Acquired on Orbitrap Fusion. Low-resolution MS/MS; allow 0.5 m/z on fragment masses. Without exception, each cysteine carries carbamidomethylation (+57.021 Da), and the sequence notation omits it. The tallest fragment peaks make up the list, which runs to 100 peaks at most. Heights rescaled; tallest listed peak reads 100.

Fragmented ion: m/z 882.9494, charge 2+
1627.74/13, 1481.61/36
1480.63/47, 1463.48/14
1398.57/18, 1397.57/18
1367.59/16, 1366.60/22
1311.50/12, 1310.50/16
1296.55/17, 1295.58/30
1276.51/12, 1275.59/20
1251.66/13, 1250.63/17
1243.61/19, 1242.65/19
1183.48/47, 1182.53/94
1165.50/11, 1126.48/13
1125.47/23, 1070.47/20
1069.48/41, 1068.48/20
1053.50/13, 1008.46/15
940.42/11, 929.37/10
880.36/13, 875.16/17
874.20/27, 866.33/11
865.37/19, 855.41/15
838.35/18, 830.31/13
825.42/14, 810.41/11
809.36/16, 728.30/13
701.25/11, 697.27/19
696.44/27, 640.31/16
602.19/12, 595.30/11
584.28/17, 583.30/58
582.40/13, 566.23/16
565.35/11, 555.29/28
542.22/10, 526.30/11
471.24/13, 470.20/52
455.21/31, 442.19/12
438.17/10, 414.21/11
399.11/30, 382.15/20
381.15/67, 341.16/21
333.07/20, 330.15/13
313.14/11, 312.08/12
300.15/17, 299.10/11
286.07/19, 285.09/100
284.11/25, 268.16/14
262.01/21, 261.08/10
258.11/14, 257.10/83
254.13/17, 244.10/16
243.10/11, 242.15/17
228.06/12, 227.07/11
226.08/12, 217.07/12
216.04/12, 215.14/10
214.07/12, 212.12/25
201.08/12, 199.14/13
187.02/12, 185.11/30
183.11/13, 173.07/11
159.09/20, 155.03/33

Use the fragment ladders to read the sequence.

Charge 2+ and m/z 882.9494 put the neutral mass of the precursor at 1763.884 Da.

Here is the y series, read from the C-terminus and starting from water plus a proton (19.018):
y ion 155.03: +136.01 = a gap of unknown composition
y ion 254.13: +99.10 = V
y ion 341.16: +87.03 = S
y ion 455.21: +114.05 = N
y ion 583.30: +128.09 = K/Q
y ion 696.44: +113.14 = L/I
y ion 825.42: +128.98 = E
y ion 1068.48: +243.06 = a gap that fits D + K/Q, or E + N, or G + W, or R + S (order open)
y ion 1125.47: +56.99 = G
y ion 1182.53: +57.06 = G
y ion 1295.58: +113.05 = L/I
y ion 1366.60: +71.02 = A
y ion 1480.63: +114.03 = N
y ion 1627.74: +147.11 = F
Last y ion to whole peptide (MH+): 137.15 = H

From a start of one proton (1.007), the b ions read from the N-terminal end:
b2 285.09: +284.08 = a gap that fits F + H, or H + M(+15.99), or K/Q + R (order open)
b3 399.11: +114.02 = N
b4 470.20: +71.09 = A
b6 640.31: +170.11 = a gap that fits A + V, or G + L/I (order open)
b7 697.27: +56.96 = G
b9 940.42: +243.15 = a gap that fits D + K/Q, or E + N, or G + W, or R + S (order open)
b10 1069.48: +129.06 = E
b12 1310.50: +241.02 = a gap that fits K/Q + L/I (order open)

Putting the steps together: HFNALGG{243.15}EL(K/Q)NSV{136.01}. This is not a full sequence. Mass does not tell L from I, so L stands for either.

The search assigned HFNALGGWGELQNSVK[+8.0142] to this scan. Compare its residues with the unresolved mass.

243.15: WG, 243.101 by calculation
136.01: K[+8.0142], 136.109 by calculation
The whole peptide comes to 1763.883 Da, against 1763.884 measured.

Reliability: 0.99
Assignments: y1 = 155.03 | imm W = 159.09 | y2 = 254.13 | a2 = 257.10 | b2 = 285.09 | y3 = 341.16 | b3-H2O = 381.15 | b3 = 399.11 | y4-NH3 = 438.17 | y4 = 455.21 | b4 = 470.20 | b4 iso1 = 471.24 | a5 = 555.29 | b5-NH3 or y5-NH3 = 566.23 | y5 = 583.30 | y5 iso1 = 584.28 | b6 = 640.31 | y6 = 696.44 | b7 = 697.27 | y7 = 825.42 | a8 = 855.41 | b8-H2O or y8-NH3 = 865.37 | b9 = 940.42 | y9 = 1068.48 | b10 = 1069.48 | b10 iso1 = 1070.47 | y10 = 1125.47 | y10 iso1 = 1126.48 | b11-NH3 or y11-NH3 = 1165.50 | y11 = 1182.53 | y11 iso1 = 1183.48 | y12 = 1295.58 | y12 iso1 = 1296.55 | b12 = 1310.50 | b12 iso1 = 1311.50 | y13 = 1366.60 | y13 iso1 = 1367.59 | y14 = 1480.63 | y14 iso1 = 1481.61 | y15 = 1627.74